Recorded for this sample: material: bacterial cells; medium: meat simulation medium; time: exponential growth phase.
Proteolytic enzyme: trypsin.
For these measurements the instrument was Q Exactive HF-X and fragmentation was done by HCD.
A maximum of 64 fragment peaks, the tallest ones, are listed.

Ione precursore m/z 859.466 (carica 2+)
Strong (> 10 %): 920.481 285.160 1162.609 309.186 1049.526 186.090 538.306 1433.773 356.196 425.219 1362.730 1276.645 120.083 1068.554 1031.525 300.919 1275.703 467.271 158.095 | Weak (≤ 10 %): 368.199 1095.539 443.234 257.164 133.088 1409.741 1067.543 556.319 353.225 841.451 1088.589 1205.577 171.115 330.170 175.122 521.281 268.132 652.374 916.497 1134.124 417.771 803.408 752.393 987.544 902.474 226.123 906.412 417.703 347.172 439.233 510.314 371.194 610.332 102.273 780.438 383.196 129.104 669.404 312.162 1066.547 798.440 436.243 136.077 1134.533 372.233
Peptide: NAVASILEPATNTTSTK
Reliability: almost certain, 99%
Lower-ranked matches: none in contention
Monoisotopic mass: 1716.8894 Da | Matched intensity: 65% | Cleavages seen: 9 of 16 | Protein: Foldase protein PrsA (prsA, A0A2R7ZZ56) | Residues: 279-295 | Taxon: Carnobacterium divergens | Observed mass: 1716.917 Da | Residues whose order the peaks leave open: N1-A2, P9-A10, T11-T13, T14-K17
Ion assignments: 920.481: y9, 285.160: b3, 1162.609: y11, 1049.526: y10, 186.090: b2, 538.306: b6-H2O, 1433.773: y14, 356.196: b4, 425.219: b5-H2O, 1362.730: y13, 1031.525: y10-H2O, 1275.703: y12, 158.095: a2, 443.234: b5, 257.164: a3, 556.319: b6, 171.115: internal-AV, 268.132: b3-NH3, 652.374: b7-NH3, 752.393: y7, 902.474: y9-H2O, 780.438: b8-H2O, 129.104: y1-H2O, 669.404: b7, 798.440: b8, 436.243: y4